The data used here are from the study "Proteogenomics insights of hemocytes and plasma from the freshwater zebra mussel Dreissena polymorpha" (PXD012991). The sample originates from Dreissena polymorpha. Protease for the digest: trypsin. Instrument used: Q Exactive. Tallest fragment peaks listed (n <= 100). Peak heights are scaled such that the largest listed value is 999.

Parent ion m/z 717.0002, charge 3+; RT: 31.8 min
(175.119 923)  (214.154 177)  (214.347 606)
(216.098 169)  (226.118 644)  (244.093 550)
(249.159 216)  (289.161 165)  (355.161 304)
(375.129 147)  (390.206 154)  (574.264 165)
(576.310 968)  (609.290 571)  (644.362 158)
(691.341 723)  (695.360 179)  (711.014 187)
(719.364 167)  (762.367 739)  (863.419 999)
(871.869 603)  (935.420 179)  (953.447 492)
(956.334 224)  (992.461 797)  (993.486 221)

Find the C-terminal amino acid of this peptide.
Residue: arginine (R).

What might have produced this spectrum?
* AKNEMPSSSPQETADSVTNR: very strong, 99%

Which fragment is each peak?
175.119 y1
216.098 int TN
226.118 int PQ
244.093 int NE
289.161 y2
355.161 int PQE
390.206 y3
574.264 b5
576.310 y5
609.290 y11 2+
691.341 y6
762.367 y7
863.419 y8
992.461 y9

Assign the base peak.
m/z 863.419 is due to y8, that is, the last 8 residues (TADSVTNR), charge 1+.